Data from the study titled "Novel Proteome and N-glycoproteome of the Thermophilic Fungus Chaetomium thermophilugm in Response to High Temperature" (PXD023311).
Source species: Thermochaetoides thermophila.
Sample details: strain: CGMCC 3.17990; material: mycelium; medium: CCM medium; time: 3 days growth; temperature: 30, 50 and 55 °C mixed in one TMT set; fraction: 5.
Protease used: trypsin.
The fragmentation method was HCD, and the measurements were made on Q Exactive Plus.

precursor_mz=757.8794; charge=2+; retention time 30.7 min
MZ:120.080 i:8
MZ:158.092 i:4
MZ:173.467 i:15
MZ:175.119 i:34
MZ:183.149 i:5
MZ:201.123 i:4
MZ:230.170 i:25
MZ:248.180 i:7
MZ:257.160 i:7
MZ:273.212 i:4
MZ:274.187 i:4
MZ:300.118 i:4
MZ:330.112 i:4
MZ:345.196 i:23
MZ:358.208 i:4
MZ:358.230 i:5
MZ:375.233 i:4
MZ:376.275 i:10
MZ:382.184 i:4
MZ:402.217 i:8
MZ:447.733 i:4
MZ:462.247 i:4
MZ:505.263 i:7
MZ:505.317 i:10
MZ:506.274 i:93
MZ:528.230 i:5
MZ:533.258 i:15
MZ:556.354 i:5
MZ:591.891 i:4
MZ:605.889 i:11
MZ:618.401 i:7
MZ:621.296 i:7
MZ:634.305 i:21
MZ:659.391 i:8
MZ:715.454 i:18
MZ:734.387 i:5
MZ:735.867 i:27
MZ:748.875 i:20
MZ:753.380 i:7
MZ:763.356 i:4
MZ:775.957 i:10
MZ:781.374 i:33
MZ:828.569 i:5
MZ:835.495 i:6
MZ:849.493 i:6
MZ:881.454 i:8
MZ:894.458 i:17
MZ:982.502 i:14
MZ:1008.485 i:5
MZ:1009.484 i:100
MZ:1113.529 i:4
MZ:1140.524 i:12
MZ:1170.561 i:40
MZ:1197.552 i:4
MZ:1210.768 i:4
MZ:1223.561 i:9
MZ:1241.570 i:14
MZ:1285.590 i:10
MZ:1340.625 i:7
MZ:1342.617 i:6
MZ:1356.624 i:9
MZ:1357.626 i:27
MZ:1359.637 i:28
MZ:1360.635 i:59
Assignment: [TMT6plex]-DGMTFLDMTVR [confident]
PTMs: a TMT 6/10/11-plex tag on the N-terminus; Mass error: -1.9 ppm; Share of listed intensity explained: 61%; Bonds covered: 10 of 10; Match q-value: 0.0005; Protein: UTP--glucose-1-phosphate uridylyltransferase (CTHT_0053750, G0SBJ0); Neutral mass: 1513.744 Da; Order not fixed by the main ion series: none
Peaks accounted for:
MZ:120.080 i:8 ann:Imm-F
MZ:158.092 i:4 ann:y1-NH3+
MZ:173.467 i:15 ann:?
MZ:175.119 i:34 ann:y1+
MZ:183.149 i:5 ann:?
MZ:201.123 i:4 ann:internal-TV
MZ:230.170 i:25 ann:tag ion
MZ:248.180 i:7 ann:?
MZ:257.160 i:7 ann:y2-NH3+
MZ:273.212 i:4 ann:?
MZ:274.187 i:4 ann:y2+
MZ:300.118 i:4 ann:?
MZ:330.112 i:4 ann:?
MZ:345.196 i:23 ann:b1+
MZ:358.208 i:4 ann:y3-NH3+
MZ:358.230 i:5 ann:?
MZ:375.233 i:4 ann:y3+
MZ:376.275 i:10 ann:?
MZ:382.184 i:4 ann:?
MZ:402.217 i:8 ann:b2+
MZ:447.733 i:4 ann:?
MZ:462.247 i:4 ann:?
MZ:505.263 i:7 ann:a3+
MZ:505.317 i:10 ann:?
MZ:506.274 i:93 ann:y4+
MZ:528.230 i:5 ann:?
MZ:533.258 i:15 ann:b3+
MZ:556.354 i:5 ann:?
MZ:591.891 i:4 ann:?
MZ:605.889 i:11 ann:?
MZ:618.401 i:7 ann:?
MZ:621.296 i:7 ann:y5+
MZ:634.305 i:21 ann:b4+
MZ:659.391 i:8 ann:?
MZ:715.454 i:18 ann:?
MZ:734.387 i:5 ann:y6+
MZ:735.867 i:27 ann:?
MZ:748.875 i:20 ann:precursor-H2O++
MZ:753.380 i:7 ann:a5+
MZ:763.356 i:4 ann:b5-H2O+
MZ:775.957 i:10 ann:?
MZ:781.374 i:33 ann:b5+
MZ:828.569 i:5 ann:?
MZ:835.495 i:6 ann:?
MZ:849.493 i:6 ann:?
MZ:881.454 i:8 ann:y7+
MZ:894.458 i:17 ann:b6+
MZ:982.502 i:14 ann:y8+
MZ:1008.485 i:5 ann:?
MZ:1009.484 i:100 ann:b7+
MZ:1113.529 i:4 ann:?
MZ:1140.524 i:12 ann:b8+
MZ:1170.561 i:40 ann:y10+
MZ:1197.552 i:4 ann:?
MZ:1210.768 i:4 ann:?
MZ:1223.561 i:9 ann:b9-H2O+
MZ:1241.570 i:14 ann:b9+
MZ:1285.590 i:10 ann:?
MZ:1340.625 i:7 ann:?
MZ:1342.617 i:6 ann:?
MZ:1356.624 i:9 ann:?
MZ:1357.626 i:27 ann:?
MZ:1359.637 i:28 ann:?
MZ:1360.635 i:59 ann:?